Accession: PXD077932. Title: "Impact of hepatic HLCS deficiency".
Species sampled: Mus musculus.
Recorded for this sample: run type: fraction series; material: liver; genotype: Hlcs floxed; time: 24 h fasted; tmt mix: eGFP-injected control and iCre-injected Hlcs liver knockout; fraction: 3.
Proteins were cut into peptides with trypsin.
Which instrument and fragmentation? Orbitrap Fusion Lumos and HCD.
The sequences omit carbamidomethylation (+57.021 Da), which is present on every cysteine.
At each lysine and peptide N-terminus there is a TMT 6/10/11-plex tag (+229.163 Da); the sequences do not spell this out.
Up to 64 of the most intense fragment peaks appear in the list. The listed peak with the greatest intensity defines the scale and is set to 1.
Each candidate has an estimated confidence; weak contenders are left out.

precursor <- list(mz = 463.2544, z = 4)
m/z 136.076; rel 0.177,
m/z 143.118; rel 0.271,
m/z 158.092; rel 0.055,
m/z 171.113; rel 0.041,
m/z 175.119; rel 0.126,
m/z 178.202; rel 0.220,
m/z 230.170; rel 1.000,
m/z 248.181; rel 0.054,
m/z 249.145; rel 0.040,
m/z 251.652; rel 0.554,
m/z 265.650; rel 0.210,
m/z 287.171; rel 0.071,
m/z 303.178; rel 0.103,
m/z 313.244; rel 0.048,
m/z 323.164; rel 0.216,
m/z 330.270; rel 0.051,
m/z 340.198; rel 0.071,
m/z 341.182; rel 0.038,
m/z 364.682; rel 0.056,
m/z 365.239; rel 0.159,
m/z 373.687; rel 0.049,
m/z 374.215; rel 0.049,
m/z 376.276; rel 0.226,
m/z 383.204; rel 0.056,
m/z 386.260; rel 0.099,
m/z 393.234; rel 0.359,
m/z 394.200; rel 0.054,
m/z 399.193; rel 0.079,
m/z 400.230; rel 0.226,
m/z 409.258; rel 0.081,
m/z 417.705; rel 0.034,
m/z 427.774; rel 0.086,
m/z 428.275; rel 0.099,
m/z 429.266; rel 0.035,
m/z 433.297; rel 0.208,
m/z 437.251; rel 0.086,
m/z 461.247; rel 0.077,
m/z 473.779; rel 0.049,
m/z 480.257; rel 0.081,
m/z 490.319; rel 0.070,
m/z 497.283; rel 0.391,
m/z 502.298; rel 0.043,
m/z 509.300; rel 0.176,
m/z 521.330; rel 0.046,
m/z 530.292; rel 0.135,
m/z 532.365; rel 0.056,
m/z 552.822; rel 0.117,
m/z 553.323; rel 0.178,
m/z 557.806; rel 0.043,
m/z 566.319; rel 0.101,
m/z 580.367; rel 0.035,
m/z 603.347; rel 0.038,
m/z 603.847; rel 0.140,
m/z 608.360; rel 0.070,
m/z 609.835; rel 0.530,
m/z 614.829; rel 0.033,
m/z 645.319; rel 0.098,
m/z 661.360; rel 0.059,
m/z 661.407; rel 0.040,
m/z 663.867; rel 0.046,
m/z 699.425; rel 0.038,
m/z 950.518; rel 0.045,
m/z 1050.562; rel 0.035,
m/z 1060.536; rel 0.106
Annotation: 175.12 [y1 +R], 303.18 [y3 +AG], 400.23 [y4 +P], 497.28 [y5 +P], 249.15 [y5++], 427.77 [y6++ +K], 552.82 [y8++ +SY], 603.35 [y9++ +T], 393.23 [b1 +Y], 530.29 [b2 +H], 265.65 [b2++], 645.32 [b3 +D], 323.16 [b3++], 373.69 [b4++ +T], 158.09 [y1-NH3], 383.20 [y4-NH3], 480.26 [y5-NH3], 364.68 [b4-H2O++], 365.24 [a1], 502.30 [a2], 608.36 [int(SYK)], 136.08 [imm. Y], 230.17 [intact tag]
Interpretation: YHDTSYKPPAGR - near certain, 99%
PTMs: only the fixed ones; Formula: C78[13C]8H130N20[15N]2O23; Mass error: -0.2 ppm; Share of listed intensity explained: 47%; Organism: Mus musculus; Precursor neutral mass: 1848.988 Da